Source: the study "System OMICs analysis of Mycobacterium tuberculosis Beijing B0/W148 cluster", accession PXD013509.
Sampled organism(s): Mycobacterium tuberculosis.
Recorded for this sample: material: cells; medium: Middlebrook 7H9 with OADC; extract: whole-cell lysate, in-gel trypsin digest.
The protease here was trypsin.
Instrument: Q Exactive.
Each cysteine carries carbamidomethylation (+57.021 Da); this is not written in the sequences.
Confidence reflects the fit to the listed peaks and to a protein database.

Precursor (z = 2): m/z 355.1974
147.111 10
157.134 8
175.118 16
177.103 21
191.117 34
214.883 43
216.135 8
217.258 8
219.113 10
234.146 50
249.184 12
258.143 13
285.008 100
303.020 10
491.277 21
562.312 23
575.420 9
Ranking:
* FASAVSK (high, 98%)
Share of listed intensity explained: 43%
Backbone bonds with an ion: 4 of 6
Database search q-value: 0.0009
Source protein: Phosphoserine aminotransferase (serC, P9WQ73)
Position in protein: 112-118
Species: Mycobacterium tuberculosis
Observed mass: 708.380 Da
Peak labels: 147.111: y1 +K; 234.146: y2 +S; 491.277: y5 +SAV; 562.312: y6 +A; 219.113: b2 +FA; 216.135: y2-H2O; 191.117: a2; 258.143: internal-SAV